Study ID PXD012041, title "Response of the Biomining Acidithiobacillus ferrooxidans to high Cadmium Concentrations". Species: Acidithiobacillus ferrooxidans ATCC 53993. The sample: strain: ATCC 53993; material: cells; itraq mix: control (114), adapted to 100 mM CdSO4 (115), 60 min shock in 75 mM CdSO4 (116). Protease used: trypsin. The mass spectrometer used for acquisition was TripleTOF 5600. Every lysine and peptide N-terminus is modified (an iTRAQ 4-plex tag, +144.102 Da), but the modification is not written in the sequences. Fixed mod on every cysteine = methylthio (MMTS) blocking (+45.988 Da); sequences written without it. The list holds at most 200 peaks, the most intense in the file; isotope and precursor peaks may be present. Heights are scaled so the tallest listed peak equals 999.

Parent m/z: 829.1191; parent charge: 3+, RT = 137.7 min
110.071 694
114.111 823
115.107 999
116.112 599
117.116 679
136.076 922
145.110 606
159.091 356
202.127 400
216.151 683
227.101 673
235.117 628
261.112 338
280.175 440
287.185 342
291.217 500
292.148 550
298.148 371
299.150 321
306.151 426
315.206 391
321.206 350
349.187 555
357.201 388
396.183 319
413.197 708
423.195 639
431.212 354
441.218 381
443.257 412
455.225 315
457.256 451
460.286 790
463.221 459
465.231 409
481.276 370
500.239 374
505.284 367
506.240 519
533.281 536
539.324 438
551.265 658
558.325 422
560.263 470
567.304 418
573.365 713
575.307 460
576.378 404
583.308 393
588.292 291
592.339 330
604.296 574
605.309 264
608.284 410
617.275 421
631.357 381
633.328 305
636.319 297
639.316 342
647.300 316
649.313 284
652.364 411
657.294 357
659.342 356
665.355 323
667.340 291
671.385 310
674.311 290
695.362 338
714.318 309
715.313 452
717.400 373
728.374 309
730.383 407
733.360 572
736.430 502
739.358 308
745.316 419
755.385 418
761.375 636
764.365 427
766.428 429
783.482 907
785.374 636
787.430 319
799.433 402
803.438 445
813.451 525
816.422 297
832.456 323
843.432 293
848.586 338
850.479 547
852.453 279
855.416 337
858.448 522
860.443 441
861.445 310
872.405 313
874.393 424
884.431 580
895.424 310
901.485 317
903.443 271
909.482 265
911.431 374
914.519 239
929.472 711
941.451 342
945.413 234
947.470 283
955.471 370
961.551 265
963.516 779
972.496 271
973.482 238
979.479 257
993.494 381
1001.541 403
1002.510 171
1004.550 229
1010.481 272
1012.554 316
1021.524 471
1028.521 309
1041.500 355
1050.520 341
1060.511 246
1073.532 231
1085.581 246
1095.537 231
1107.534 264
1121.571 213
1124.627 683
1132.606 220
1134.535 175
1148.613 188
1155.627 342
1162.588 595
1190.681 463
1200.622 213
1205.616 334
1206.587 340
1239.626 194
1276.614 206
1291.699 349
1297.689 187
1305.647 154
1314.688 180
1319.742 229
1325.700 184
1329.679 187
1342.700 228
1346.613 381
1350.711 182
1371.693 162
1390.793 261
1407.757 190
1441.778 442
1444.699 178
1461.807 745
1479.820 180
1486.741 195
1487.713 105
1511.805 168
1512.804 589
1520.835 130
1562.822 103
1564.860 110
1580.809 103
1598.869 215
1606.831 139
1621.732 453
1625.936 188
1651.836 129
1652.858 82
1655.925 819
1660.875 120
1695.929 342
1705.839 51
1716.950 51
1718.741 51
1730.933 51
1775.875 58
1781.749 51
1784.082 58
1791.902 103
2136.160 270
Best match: GFPEWVSMDTTELKATIK - fairly high
Modified residues: only the fixed ones | Elemental formula: C105[13C]9H181N24[15N]3O32S | Precursor mass error: +2.2 ppm | Matched intensity: 14% | Bonds covered: 7 of 17 | Measured neutral mass: 2484.335 Da
Fragment ions: 114.111 reporter, 115.107 reporter, 116.112 reporter, 117.116 reporter, 145.110 tag ion, 159.091 imm W, 202.127 b1, 291.217 y1, 321.206 a2, 576.378 y4, 761.375 b5, 813.451 y12^2, 848.586 y5, 860.443 b6, 861.445 b6 M+1, 929.472 b7-H2O, 947.470 b7, 955.471 b14^2, 1060.511 b8-H2O, 1390.793 y10-NH3, 1520.835 y11-H2O